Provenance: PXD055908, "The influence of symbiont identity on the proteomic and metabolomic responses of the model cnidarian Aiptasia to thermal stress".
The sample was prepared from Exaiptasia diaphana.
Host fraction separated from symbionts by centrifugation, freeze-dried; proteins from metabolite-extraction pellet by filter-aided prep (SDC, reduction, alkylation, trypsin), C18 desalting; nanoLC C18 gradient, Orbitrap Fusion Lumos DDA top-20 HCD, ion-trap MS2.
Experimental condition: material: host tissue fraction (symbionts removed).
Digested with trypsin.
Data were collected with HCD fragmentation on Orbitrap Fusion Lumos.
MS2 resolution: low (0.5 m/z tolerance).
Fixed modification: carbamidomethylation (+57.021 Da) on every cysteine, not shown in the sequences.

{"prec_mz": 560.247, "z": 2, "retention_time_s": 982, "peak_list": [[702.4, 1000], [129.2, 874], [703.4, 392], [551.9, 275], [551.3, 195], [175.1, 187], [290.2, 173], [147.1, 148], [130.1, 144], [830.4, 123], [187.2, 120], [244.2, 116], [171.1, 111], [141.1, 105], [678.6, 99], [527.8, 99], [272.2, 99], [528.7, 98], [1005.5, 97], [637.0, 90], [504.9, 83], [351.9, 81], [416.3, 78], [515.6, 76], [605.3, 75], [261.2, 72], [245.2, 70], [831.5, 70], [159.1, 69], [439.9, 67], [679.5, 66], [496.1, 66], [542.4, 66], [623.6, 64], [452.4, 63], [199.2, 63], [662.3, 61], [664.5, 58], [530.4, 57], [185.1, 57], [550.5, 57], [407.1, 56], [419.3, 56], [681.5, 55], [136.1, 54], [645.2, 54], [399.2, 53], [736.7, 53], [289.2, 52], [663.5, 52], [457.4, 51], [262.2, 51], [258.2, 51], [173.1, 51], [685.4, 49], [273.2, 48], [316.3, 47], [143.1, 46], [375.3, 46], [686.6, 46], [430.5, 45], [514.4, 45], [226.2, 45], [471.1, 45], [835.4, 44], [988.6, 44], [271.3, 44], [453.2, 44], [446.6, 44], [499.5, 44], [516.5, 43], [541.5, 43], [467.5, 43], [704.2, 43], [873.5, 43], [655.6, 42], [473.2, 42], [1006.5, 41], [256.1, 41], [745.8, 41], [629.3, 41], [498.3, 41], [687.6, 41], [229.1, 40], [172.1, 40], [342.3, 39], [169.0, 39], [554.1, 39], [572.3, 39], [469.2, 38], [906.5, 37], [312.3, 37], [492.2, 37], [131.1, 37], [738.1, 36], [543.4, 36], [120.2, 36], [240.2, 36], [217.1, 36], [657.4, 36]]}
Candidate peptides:
  ECKPWEDR (99%)
Modified residues: only the fixed ones
Monoisotopic mass: 1118.4815 Da
Share of listed intensity explained: 30%
Cleavages seen: 4 of 7
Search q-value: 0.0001
Source protein: Uncharacterized protein (A0A913X4R9)
Location: 44-51
Neutral mass: 1118.479 Da
Residues the ladder does not order: E1-K3, E6-D7
Marked peaks:
ion	m/z
imm. W	159.1
y1	175.1
y2-H2O or b2-H2O	272.2
y2 or b2	290.2
y5(2+)	351.9
y3	419.3
b4-NH3	498.3
precursor-H2O(2+)	551.3
y4	605.3
y5-NH3	685.4
y5	702.4
y5 M+1	703.4
y6 or b6	830.4